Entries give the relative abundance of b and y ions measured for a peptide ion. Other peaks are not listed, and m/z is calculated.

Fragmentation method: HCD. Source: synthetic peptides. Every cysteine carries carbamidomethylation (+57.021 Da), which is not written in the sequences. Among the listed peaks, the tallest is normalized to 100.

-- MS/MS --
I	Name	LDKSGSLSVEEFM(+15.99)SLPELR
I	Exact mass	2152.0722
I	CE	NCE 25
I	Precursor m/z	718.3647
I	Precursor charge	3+
ProductMz;I(rel);ion
514.2984;100;y(4)
714.4145;44;y(6)
861.4499;22;y(7)
504.7628;15;y(8)++
627.3824;13;y(5)
1008.5182;12;y(8)
701.3828;11;b(7)
288.2030;11;y(2)
257.6528;10;y(4)++
1145.5685;10;b(11)
573.2878;9;b(11)++
788.4149;9;b(8)
887.4833;8;b(9)
1016.5259;7;b(10)
508.7666;7;b(10)++
1137.5609;7;y(9)
431.2286;7;y(7)++
175.1190;6;y(1)
229.1183;6;b(2)
720.3398;5;b(13)++
646.8221;5;b(12)++
763.8558;5;b(14)++
1266.6035;4;y(10)
588.2988;4;b(6)
633.8054;4;y(10)++
1020.5013;4;y(18)++
1292.6368;3;b(12)
444.2453;3;b(4)
962.9879;2;y(17)++
820.3978;2;b(15)++
569.2841;2;y(9)++
394.7111;2;b(8)++
357.2133;2;b(3)
417.2456;2;y(3)
314.1949;2;y(5)++
726.8556;1;y(12)++
501.2667;1;b(5)

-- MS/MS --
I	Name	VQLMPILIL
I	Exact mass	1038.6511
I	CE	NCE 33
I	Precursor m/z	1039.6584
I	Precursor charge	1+
ProductMz;I(rel);ion
341.2183;100;b(3)
228.1343;92;b(2)
472.2588;7;b(4)
682.3956;6;b(6)
569.3116;5;b(5)
358.2700;4;y(3)
795.4797;4;b(7)
245.1860;4;y(2)

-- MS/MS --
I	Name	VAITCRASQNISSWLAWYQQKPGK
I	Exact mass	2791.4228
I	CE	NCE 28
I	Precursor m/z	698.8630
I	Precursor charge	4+
ProductMz;I(rel);ion
874.7797;100;y(22)+++
837.0850;75;y(21)+++
171.1128;51;b(2)
898.4587;50;y(23)+++
789.9068;48;y(13)++
848.4625;36;y(7)
301.1870;33;y(3)
1034.5417;20;y(8)
1105.5789;17;y(9)
803.4025;16;y(20)+++
551.2771;15;b(10)++
553.2931;14;y(9)++
694.8512;14;b(13)++
746.3908;13;y(12)++
147.1128;13;y(1)
846.4489;12;y(14)++
284.1969;12;b(3)
685.3992;11;y(6)
903.4703;10;y(15)++
831.4216;10;b(21)+++
517.7745;10;y(8)++
429.2820;9;y(4)
844.4329;9;b(15)++
702.8748;8;y(11)++
609.8351;6;y(10)++

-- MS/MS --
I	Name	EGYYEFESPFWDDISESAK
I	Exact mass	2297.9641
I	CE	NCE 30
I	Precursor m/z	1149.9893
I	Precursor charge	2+
ProductMz;I(rel);ion
1294.5950;100;y(11)
1381.6271;55;y(12)
350.1347;46;b(3)
521.2566;45;y(5)
864.3945;33;y(8)
1050.4739;28;y(9)
749.3676;25;y(7)
634.3406;24;y(6)
305.1819;19;y(3)
1510.6697;17;y(13)
1657.7380;17;y(14)
187.0713;15;b(2)
642.2406;14;b(5)
1197.5422;12;y(10)
513.1980;11;b(4)
147.1128;9;y(1)
434.2245;7;y(4)
647.8011;5;y(11)++
789.3090;4;b(6)
218.1499;4;y(2)

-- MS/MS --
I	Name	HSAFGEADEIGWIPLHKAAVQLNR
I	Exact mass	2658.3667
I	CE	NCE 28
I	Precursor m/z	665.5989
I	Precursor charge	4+
ProductMz;I(rel);ion
801.9650;100;y(14)++
623.8726;91;y(11)++
944.3745;42;b(9)
680.4146;21;y(12)++
773.4543;20;y(13)++
815.3318;18;b(8)
629.2678;17;b(6)
858.5070;15;y(15)++
700.3049;11;b(7)
1114.4800;8;b(11)
472.6909;8;b(9)++
518.8041;8;y(9)++
416.2508;8;y(11)+++
572.6738;7;y(15)+++
771.4471;6;y(7)
443.2037;6;b(4)
408.1696;5;b(8)++
534.9791;4;y(14)+++
1246.7379;4;y(11)
899.5421;4;y(8)
1057.4585;4;b(10)
923.0283;4;y(16)++
350.6561;4;b(7)++
500.2252;3;b(5)
529.2329;3;b(10)++
1300.5593;3;b(12)
530.3045;3;y(4)
557.7437;3;b(11)++
650.7833;3;b(12)++
225.0982;3;b(2)
453.9455;2;y(12)+++
629.3729;2;y(5)
980.5418;2;y(17)++
700.4100;2;y(6)
315.1375;2;b(6)++
1036.6011;2;y(9)
175.1190;2;y(1)
450.2747;2;y(8)++
296.1353;2;b(3)
575.3462;2;y(10)++
654.0303;2;y(17)+++
515.9719;2;y(13)+++
1413.6433;1;b(13)
402.2459;1;y(3)
289.1619;1;y(2)
615.6880;1;y(16)+++

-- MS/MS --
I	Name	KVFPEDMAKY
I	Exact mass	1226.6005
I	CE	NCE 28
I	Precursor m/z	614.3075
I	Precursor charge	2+
ProductMz;I(rel);ion
1000.4445;100;y(8)
853.3760;90;y(7)
918.4390;70;b(8)
375.2391;36;b(3)
1099.5128;30;y(9)
310.1761;26;y(2)
716.3614;18;b(6)
228.1707;17;b(2)
847.4019;17;b(7)
512.2537;15;y(4)
500.7259;15;y(8)++
182.0812;12;y(1)
1046.5339;9;b(9)
381.2133;8;y(3)
627.2807;7;y(5)
427.1917;5;y(7)++
756.3232;5;y(6)
523.7706;4;b(9)++
601.3344;3;b(5)
459.7231;1;b(8)++

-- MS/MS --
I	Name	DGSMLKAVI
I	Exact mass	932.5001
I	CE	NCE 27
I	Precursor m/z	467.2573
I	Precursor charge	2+
ProductMz;I(rel);ion
132.1019;100;y(1)
802.4128;72;b(8)
703.3444;71;b(7)
543.3865;27;y(5)
260.0877;17;b(3)
674.4269;14;y(6)
430.3024;12;y(4)
173.0557;11;b(2)
231.1703;11;y(2)
352.1758;11;b(7)++
632.3073;10;b(6)

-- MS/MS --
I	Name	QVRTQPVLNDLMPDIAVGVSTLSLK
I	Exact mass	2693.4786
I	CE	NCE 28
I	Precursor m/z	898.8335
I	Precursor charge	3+
ProductMz;I(rel);ion
228.1343;100;b(2)
576.3120;65;b(10)++
1299.7518;55;y(13)
922.5469;49;b(8)
650.3796;41;y(13)++
804.4825;31;y(8)
632.8541;28;b(11)++
1395.7413;26;b(12)
974.5881;17;y(10)
903.5510;16;y(9)
809.4628;14;b(7)
613.3416;13;b(5)
698.3743;12;b(12)++
1151.6167;10;b(10)
648.3926;9;y(6)
461.7771;9;b(8)++
715.8998;8;y(14)++
405.2350;7;b(7)++
1264.7008;7;b(11)
747.4611;6;y(7)
1430.7924;5;y(14)
1087.6721;5;y(11)
518.7985;5;b(9)++
347.2289;4;y(3)
896.4747;3;b(16)++
561.3607;3;y(5)
355.7008;2;b(6)++
1202.6991;2;y(12)
147.1128;2;y(1)
460.3130;2;y(4)
260.1969;2;y(2)
860.9562;2;b(15)++
1036.5898;1;b(9)
384.2354;1;b(3)
946.0089;1;b(17)++
601.8531;1;y(12)++

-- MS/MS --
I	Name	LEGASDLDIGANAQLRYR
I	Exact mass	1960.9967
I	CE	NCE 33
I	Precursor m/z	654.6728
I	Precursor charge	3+
ProductMz;I(rel);ion
860.4423;100;y(16)++
581.3280;49;y(10)++
796.4130;39;y(14)++
695.3835;34;y(12)++
924.9636;30;y(17)++
243.1339;23;b(2)
524.7859;22;y(9)++
638.8415;20;y(11)++
752.8970;14;y(13)++
300.1554;13;b(3)
175.1190;9;y(1)
831.9315;9;y(15)++
371.1925;3;b(4)
573.2515;2;b(6)
338.1823;2;y(2)
460.7567;2;y(7)++

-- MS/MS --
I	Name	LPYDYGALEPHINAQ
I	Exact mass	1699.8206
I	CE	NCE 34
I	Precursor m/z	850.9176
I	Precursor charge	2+
ProductMz;I(rel);ion
679.3522;100;y(6)
211.1441;47;b(2)
489.2344;35;b(4)
1049.5375;21;y(10)
628.8010;20;b(11)++
582.2994;18;y(5)
147.0764;17;y(1)
780.3563;17;b(7)
1022.4829;15;b(9)
1327.6277;14;y(12)
218.1135;14;y(2)
1212.6007;13;y(11)
808.3948;10;y(7)
1490.6910;9;y(13)
374.2074;9;b(3)
445.2405;9;y(4)
921.4789;8;y(8)
332.1565;7;y(3)
992.5160;6;y(9)
1256.5946;6;b(11)
794.3755;5;y(14)++
652.2977;5;b(5)
893.4404;5;b(8)
742.3644;5;b(13)++
1119.5356;4;b(10)
709.3192;3;b(6)
685.3430;2;b(12)++
1587.7438;2;y(14)
777.8830;2;b(14)++
461.2431;1;y(8)++
1369.6787;1;b(12)

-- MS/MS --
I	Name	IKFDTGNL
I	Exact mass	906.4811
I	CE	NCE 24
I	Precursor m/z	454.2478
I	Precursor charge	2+
ProductMz;I(rel);ion
776.3937;100;b(7)
132.1019;67;y(1)
794.4043;55;y(7)
242.1863;40;b(2)
666.3093;35;y(6)
388.7005;25;b(7)++
662.3508;25;b(6)
246.1448;17;y(2)
504.2816;16;b(4)
404.2140;12;y(4)
605.3293;11;b(5)
303.1663;9;y(3)
303.1683;9;b(5)++
389.2547;6;b(3)
331.6790;1;b(6)++

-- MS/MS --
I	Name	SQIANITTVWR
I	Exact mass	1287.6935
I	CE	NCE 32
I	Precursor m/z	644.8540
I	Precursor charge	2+
ProductMz;I(rel);ion
216.0979;100;b(2)
960.5261;75;y(8)
662.3621;48;y(5)
1073.6102;45;y(9)
889.4890;43;y(7)
329.1819;23;b(3)
775.4461;18;y(6)
561.3143;12;y(4)
361.1983;8;y(2)
175.1190;8;y(1)
400.2191;6;b(4)
460.2667;5;y(3)
627.3461;4;b(6)
514.2620;2;b(5)
537.3087;1;y(9)++

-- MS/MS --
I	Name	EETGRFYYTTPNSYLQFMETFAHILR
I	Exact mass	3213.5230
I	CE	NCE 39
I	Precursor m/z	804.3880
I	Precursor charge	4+
ProductMz;I(rel);ion
175.1190;100;y(1)
1264.6506;58;y(10)
1117.5823;56;y(9)
986.5418;53;y(8)
609.3831;50;y(5)
857.4992;47;y(7)
538.3460;45;y(4)
756.4515;44;y(6)
288.2030;32;y(2)
1392.7092;30;y(11)
883.3945;27;b(7)
401.2871;25;y(3)
573.2627;21;b(5)
720.3311;13;b(6)
1248.5531;13;b(10)
259.0925;13;b(2)
1505.7933;12;y(12)
305.1952;12;y(5)++
559.2948;12;y(9)++
269.6766;10;y(4)++